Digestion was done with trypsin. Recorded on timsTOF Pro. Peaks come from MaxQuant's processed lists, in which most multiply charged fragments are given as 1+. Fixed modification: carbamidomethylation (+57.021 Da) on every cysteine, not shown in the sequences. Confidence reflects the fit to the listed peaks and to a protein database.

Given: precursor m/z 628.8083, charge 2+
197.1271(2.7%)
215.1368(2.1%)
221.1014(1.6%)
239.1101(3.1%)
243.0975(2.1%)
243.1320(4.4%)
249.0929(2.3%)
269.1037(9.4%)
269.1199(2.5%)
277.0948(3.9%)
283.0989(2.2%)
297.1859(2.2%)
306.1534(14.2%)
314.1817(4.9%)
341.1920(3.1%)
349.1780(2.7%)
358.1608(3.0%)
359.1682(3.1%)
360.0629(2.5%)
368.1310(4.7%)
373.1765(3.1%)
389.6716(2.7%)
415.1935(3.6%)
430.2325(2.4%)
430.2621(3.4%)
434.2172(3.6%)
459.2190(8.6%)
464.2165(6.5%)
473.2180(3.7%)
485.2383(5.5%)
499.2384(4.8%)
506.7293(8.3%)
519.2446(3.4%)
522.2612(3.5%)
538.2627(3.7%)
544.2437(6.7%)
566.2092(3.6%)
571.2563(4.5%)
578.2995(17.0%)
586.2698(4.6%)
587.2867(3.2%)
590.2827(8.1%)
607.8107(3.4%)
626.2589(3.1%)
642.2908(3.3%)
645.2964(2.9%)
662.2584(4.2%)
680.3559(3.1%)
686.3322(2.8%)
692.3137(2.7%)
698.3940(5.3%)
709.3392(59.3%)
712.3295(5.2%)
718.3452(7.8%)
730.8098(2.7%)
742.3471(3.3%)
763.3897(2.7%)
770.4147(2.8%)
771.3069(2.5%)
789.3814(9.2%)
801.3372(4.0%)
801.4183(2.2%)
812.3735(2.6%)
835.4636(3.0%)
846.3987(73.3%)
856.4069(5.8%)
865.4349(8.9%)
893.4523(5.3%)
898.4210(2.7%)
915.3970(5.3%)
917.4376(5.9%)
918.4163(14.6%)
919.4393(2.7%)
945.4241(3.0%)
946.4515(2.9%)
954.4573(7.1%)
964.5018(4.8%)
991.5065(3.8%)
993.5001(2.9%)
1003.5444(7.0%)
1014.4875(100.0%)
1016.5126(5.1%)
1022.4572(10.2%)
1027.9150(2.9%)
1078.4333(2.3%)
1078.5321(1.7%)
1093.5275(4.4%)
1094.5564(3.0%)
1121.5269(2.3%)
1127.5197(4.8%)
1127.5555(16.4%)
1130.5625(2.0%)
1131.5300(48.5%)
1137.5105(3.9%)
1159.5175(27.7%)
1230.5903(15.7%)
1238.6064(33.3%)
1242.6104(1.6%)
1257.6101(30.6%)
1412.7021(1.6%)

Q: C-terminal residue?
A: Arginine, symbol R.

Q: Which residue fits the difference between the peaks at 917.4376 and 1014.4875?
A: The two peaks differ by 97.0499; this matches proline (P), residue mass 97.0528.

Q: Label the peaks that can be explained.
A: 578.2995: y4, 709.3392: y5 +M, 846.3987: y6 +H, 917.4376: y7 +A, 459.2190: y7(2+), 1014.4875: y8 +P, 243.1320: b2 +EL, 692.3137: y5-NH3, 415.1935: y6-NH3(2+), 499.2384: y8-NH3(2+), 215.1368: a2, 306.1534: int(PAH)

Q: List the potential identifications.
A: ELPAHMQFQR
Confidence: high
Close rivals: none close

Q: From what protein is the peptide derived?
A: Cilia- and flagella-associated protein 44 (Cfap44, E9Q5M6), residues 954 to 963.

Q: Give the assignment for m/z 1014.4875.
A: The peak at m/z 1014.4875 is assigned to y8, which represents the last 8 residues (PAHMQFQR), charge 1+.

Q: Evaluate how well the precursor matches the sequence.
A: The deviation from the calculated m/z of 628.8139 is -8.8 ppm.

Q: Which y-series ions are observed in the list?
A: y4, y5, y6, y7 and y8.